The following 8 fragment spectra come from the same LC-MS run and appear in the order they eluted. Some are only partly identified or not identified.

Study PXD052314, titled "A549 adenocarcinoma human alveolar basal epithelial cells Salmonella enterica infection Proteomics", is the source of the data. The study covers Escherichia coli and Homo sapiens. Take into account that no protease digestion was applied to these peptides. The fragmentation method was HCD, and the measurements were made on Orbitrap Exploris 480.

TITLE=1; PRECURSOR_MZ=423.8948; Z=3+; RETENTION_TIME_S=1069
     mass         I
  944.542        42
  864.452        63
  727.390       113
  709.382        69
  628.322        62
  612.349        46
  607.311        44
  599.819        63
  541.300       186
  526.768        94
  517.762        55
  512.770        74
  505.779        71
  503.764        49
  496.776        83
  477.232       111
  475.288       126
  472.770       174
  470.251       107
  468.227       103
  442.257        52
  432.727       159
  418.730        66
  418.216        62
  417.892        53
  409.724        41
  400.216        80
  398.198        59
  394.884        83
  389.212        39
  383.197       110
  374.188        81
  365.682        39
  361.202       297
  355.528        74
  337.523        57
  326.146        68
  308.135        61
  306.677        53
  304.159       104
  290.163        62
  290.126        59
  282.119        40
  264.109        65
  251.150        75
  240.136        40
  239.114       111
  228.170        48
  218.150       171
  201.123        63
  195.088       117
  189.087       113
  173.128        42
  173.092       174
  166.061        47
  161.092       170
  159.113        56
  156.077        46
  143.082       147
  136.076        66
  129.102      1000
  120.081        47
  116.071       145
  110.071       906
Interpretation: STHGKFHGTVKA
Certainty: 0.99
Annotated peaks: y2 = 218.150; y3++ = 159.113; y5 = 475.288; y6 = 612.349; y6++ = 306.677; y9++ = 472.770; y10++ = 541.300; y10+++ = 361.202; y11+++ = 394.884; b2 = 189.087; b3 = 326.146; b7++ = 398.198; b9++ = 477.232; b10++ = 526.768; y2-NH3 = 201.123; b3-H2O = 308.135; b9-H2O++ = 468.227; b10-H2O++ = 517.762; a2 = 161.092; precursor-H2O+++ = 417.892; precursor-NH3+++ = 418.216; int. HGKF = 470.251; H immonium = 110.071; F immonium = 120.081

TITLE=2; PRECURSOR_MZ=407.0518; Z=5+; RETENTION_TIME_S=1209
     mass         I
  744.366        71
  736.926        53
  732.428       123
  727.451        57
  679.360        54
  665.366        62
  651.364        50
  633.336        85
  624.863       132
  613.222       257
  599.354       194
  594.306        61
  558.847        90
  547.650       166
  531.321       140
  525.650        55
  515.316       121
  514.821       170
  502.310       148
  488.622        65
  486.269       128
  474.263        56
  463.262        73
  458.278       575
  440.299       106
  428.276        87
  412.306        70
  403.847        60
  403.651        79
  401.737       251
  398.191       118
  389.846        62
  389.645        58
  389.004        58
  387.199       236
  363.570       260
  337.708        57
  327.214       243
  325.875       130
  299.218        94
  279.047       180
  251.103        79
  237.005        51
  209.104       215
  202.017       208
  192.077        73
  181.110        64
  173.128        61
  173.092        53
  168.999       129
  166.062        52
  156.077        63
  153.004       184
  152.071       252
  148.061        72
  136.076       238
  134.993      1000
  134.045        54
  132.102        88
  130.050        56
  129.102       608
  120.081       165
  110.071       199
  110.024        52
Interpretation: RGIIKSKGYILQAKRRGS
Certainty: 0.90
Annotated peaks: y6++ = 337.708; y7++ = 401.737; y8++ = 458.278; y9++ = 514.821; y11++ = 624.863; y13++ = 732.428; y13+++ = 488.622; y14+++ = 531.321; b3 = 327.214; b4 = 440.299; b9++ = 502.310; b10++ = 558.847; a3 = 299.218; a4 = 412.306; precursor-NH3^5 = 403.651; Y immonium = 136.076

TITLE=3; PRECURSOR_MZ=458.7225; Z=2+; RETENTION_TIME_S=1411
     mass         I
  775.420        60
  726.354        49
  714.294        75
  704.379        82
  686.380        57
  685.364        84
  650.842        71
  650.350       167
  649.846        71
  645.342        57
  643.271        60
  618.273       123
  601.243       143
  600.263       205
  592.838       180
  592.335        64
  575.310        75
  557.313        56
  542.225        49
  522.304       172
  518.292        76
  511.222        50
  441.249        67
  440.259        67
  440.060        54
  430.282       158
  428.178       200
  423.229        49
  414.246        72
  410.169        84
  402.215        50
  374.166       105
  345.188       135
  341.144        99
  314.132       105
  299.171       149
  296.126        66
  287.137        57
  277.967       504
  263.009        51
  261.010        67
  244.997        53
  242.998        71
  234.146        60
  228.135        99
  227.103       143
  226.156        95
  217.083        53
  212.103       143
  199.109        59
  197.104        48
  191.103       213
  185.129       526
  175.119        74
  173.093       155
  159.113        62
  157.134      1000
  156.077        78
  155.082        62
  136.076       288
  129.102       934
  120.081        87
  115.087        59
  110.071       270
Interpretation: ALNPESNTA
Certainty: 0.90
Annotated peaks: y2 = 191.103; y6 = 618.273; b2 = 185.129; b3 = 299.171; y2-H2O = 173.093; y3-H2O = 287.137; y4-H2O = 374.166; y6-H2O = 600.263; y6-NH3 = 601.243; a2 = 157.134; int. PES-H2O = 296.126; int. PES = 314.132; int. NPE = 341.144; int. NPES = 428.178

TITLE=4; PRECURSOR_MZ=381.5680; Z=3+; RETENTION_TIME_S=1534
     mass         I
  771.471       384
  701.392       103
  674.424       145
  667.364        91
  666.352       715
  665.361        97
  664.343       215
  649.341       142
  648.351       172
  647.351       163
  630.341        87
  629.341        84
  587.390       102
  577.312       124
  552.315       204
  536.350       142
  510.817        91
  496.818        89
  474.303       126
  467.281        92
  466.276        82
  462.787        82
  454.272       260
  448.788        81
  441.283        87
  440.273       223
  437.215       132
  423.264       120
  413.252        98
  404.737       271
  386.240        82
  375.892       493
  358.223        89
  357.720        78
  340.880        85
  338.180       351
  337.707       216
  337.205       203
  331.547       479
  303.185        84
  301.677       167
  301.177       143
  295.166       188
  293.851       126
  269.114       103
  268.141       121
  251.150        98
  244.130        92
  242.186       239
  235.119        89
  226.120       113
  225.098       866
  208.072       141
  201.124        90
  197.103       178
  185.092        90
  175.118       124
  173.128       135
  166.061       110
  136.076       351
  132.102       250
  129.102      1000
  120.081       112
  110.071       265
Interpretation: KDKPSLRVIS
Certainty: 0.99
Annotated peaks: y4 = 474.303; y5 = 587.390; y6 = 674.424; y7 = 771.471; y7++ = 386.240; b2 = 244.130; b7++ = 413.252; b8++ = 462.787; y2-H2O = 201.124; y8-H2O++ = 441.283; b2-H2O = 226.120; b7-NH3++ = 404.737; b8-NH3++ = 454.272; b9-NH3++ = 510.817; precursor-NH3+++ = 375.892

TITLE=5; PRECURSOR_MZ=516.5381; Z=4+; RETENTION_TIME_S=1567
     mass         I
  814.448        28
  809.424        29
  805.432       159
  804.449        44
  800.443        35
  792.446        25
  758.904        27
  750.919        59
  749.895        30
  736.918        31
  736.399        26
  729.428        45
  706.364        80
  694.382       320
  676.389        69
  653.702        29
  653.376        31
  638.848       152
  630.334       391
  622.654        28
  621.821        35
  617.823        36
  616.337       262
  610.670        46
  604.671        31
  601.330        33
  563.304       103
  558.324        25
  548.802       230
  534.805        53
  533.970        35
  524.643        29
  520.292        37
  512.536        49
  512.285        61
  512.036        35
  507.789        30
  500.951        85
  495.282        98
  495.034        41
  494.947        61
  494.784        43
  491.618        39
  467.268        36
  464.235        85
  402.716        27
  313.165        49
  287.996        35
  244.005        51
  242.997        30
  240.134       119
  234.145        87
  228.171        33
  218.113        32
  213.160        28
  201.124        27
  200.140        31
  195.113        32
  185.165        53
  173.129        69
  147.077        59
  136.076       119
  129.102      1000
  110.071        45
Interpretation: ARRIVQNSNGYKIVTEKS
Certainty: 0.90
Annotated peaks: y2 = 234.145; y4 = 464.235; y5 = 563.304; y6 = 676.389; b9++ = 520.292; b10++ = 548.802; b11++ = 630.334; b12++ = 694.382; b13++ = 750.919; b13+++ = 500.951; b14+++ = 533.970; b16+++ = 610.670; b17+++ = 653.376; b11-NH3++ = 621.821; precursor-H2O++++ = 512.036; precursor-NH3++++ = 512.285; Y immonium = 136.076; precursor-NH3++++ 13C = 512.536

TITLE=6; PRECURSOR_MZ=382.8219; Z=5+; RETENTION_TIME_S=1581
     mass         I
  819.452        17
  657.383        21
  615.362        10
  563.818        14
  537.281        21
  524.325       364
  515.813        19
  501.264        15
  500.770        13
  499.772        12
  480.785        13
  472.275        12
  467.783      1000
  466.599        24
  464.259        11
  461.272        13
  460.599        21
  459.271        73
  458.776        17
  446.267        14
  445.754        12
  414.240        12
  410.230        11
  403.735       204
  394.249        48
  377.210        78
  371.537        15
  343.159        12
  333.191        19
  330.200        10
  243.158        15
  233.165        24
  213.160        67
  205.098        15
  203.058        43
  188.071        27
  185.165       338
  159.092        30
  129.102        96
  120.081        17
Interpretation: VKDAVGTLKAHESKLARS
Certainty: 0.90
Annotated peaks: y3 = 333.191; y4 = 446.267; y8++ = 464.259; y9++ = 499.772; y10++ = 563.818; y13+++ = 466.599; b4 = 414.240

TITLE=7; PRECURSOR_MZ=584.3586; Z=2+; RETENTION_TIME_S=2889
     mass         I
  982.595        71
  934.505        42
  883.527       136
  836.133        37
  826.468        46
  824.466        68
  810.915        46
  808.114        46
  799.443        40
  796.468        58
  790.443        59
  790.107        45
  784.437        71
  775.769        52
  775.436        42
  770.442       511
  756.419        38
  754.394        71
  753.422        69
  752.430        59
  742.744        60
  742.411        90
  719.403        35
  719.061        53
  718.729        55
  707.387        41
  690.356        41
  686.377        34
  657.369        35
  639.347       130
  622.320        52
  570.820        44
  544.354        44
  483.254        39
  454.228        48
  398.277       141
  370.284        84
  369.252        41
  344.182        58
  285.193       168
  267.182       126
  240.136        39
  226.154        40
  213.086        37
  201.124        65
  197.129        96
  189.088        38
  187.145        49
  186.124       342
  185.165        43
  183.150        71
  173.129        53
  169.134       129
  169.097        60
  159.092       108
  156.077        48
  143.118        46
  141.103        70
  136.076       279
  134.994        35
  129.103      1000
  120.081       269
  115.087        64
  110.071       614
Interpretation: GKVIPELNGKL
Certainty: 0.45
Close rivals: GKVLPELNGKL, 0.45
Annotated peaks (best match): y7 = 770.442; y8 = 883.527; y9 = 982.595; b2 = 186.124; b3 = 285.193; b4 = 398.277; y7-H2O = 752.430; y7-NH3 = 753.422; b2-NH3 = 169.097; b3-H2O = 267.182; a4 = 370.284; int. PELN = 454.228; int. PELNGK = 639.347

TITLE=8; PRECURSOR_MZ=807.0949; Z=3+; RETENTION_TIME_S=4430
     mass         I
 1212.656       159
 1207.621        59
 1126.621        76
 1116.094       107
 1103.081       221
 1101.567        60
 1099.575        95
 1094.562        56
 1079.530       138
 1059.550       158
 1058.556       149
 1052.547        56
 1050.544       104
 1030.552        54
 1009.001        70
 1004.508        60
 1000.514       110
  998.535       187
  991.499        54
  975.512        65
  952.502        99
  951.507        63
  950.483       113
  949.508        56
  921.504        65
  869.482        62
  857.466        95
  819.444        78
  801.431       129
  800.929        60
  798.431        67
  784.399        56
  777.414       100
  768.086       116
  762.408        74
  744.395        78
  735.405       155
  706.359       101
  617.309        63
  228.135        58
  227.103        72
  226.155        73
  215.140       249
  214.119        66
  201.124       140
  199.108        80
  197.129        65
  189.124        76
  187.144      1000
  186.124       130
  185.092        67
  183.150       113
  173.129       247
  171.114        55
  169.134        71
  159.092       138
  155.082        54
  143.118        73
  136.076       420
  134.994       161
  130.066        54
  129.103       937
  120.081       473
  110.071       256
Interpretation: TIGPASRSVETLKEMIKSGMNVA
Certainty: 0.99
Annotated peaks: y2 = 189.124; y7 = 706.359; y8 = 819.444; y9 = 950.483; y10 = 1079.530; y11 = 1207.621; y21++ = 1103.081; b2 = 215.140; b9 = 869.482; b10 = 998.535; b11 = 1099.575; b12 = 1212.656; b14++ = 735.405; b15++ = 800.929; b16++ = 857.466; b17++ = 921.504; b21++ = 1116.094; y2-H2O = 171.114; y21-NH3++ = 1094.562; b2-H2O = 197.129; b20-NH3++ = 1050.544; a2 = 187.144; precursor-NH3+++ = 801.431